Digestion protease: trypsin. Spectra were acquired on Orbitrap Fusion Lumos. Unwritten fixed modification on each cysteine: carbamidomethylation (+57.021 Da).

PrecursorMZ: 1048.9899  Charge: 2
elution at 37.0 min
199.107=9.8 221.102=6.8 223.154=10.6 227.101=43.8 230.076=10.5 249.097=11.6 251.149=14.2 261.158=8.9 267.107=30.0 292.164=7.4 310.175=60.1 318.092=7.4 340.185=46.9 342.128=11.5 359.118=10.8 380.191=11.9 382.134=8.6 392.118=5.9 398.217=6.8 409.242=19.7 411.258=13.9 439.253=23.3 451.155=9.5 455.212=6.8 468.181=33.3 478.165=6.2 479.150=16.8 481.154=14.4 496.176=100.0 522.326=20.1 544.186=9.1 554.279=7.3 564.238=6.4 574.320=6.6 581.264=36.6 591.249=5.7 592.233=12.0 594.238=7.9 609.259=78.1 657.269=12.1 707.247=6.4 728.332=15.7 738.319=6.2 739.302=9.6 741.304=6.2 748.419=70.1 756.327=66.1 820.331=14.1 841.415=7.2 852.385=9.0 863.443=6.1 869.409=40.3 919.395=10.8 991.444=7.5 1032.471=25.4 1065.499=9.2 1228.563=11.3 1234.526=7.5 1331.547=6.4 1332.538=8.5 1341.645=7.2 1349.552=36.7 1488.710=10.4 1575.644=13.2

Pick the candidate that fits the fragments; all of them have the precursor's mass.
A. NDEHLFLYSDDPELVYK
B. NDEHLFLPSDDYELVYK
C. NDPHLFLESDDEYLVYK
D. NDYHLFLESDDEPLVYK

A; NDEHLFLYSDDPELVYK.

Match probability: 99%
What each peak is: 199.107 is internal-PE-CO | 223.154 is internal-HL-CO | 227.101 is internal-PE | 230.076 is b2 | 249.097 is internal-EH-H2O | 251.149 is internal-HL | 261.158 is internal-LF | 267.107 is internal-EH | 292.164 is y2-H2O | 310.175 is y2 | 318.092 is internal-SDD | 340.185 is internal-PEL | 342.128 is internal-DPE | 359.118 is b3 | 380.191 is internal-EHL | 382.134 is internal-DEH | 398.217 is internal-HLF | 409.242 is y3 | 439.253 is internal-PELV | 455.212 is internal-DPEL | 468.181 is a4 | 478.165 is b4-H2O | 479.150 is b4-NH3 | 481.154 is internal-YSDD | 496.176 is b4 | 522.326 is y4 | 581.264 is a5 | 591.249 is b5-H2O | 592.233 is b5-NH3 | 609.259 is b5 | 728.332 is a6 | 738.319 is b6-H2O | 739.302 is b6-NH3 | 748.419 is y6 | 756.327 is b6 | 841.415 is a7 | 852.385 is b7-NH3 | 863.443 is y7 | 869.409 is b7 | 1032.471 is b8 | 1065.499 is y9 | 1228.563 is y10 | 1234.526 is b10 | 1331.547 is b11-H2O | 1332.538 is b11-NH3 | 1341.645 is y11 | 1349.552 is b11 | 1488.710 is y12 | 1575.644 is b13